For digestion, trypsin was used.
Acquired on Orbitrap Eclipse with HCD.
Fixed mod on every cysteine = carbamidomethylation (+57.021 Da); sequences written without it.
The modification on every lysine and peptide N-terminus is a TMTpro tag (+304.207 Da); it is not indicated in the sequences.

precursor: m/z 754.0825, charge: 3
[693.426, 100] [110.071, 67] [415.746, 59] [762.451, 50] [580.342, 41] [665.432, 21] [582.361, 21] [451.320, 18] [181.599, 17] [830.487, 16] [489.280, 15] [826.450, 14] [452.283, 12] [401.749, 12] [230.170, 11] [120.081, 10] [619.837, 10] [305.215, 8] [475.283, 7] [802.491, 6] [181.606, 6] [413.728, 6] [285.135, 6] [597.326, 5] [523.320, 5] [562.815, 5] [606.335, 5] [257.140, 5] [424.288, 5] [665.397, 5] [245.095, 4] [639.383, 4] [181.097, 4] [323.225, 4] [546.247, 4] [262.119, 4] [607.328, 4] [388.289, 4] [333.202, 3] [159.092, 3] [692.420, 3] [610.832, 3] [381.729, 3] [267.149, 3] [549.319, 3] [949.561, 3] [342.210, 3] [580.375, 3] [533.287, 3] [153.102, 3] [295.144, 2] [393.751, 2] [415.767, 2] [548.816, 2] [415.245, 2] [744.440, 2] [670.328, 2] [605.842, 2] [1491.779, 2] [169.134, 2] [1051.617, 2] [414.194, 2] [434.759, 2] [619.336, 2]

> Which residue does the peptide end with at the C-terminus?
Lysine (K).

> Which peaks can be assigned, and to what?
451.320 → y1 +K
582.361 → y2 +M
826.450 → y4 +PM[Oxidation]
413.728 → y4^2
452.283 → b1 +F
523.320 → b2 +A
580.342 → b3 +G
693.426 → b4 +L
830.487 → b5 +H
415.746 → b5^2
489.280 → b6^2 +F
562.815 → b7^2 +F
619.837 → b8^2 +N
665.397 → y3-CH4SO
762.451 → y4-CH4SO
381.729 → y4-CH4SO^2
610.832 → b8-H2O^2
424.288 → a1
665.432 → a4
802.491 → a5
245.095 → int(PM[Oxidation])
257.140 → int(HF-CO)
262.119 → int(FN)
267.149 → int(FF-CO)
285.135 → int(HF)
295.144 → int(FF)
546.247 → int(HFFN)
110.071 → Imm-H
120.081 → Imm-F
305.215 → whole tag

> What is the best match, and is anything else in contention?
FAGLHFFNPVPM[Oxidation]MK (near certain)

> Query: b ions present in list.
b1, b2, b3, b4, b5, b6, b7 and b8.

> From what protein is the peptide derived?
Hydroxyacyl-coenzyme A dehydrogenase, mitochondrial (Hadh, Q61425), residues 166 to 179.